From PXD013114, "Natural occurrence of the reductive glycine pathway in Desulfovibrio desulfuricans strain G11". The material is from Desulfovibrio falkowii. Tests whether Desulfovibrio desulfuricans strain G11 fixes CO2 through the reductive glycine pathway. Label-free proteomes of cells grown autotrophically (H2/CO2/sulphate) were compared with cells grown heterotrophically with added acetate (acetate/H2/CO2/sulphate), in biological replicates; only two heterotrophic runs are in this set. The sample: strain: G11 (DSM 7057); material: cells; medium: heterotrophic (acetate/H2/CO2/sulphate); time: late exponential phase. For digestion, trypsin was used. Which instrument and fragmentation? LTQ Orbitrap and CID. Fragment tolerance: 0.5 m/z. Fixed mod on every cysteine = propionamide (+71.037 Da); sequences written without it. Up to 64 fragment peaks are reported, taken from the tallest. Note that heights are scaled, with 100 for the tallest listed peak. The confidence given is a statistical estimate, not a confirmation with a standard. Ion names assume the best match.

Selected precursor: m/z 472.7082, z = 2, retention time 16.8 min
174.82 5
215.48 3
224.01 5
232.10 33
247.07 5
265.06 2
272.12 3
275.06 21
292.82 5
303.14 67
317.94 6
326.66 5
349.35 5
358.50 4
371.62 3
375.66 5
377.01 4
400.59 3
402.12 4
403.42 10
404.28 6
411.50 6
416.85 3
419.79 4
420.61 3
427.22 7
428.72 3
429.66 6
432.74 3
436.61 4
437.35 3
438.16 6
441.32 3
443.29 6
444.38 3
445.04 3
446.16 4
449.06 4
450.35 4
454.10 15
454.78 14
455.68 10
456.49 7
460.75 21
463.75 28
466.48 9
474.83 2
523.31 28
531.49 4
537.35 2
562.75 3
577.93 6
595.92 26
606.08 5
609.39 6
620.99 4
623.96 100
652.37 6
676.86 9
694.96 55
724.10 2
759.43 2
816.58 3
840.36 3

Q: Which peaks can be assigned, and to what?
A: 232.10 -> y2; 303.14 -> y3; 466.48 -> y4; 523.31 -> y5; 652.37 -> y6; 275.06 -> b2-H2O; 265.06 -> a2; 463.75 -> prec-H2O++

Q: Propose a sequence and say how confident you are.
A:
1) EYEGYAGR (0.99)

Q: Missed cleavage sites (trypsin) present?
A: None present.

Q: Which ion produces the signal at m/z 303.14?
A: The peak at m/z 303.14 belongs to y3, i.e. the last 3 residues (AGR), charge 1+.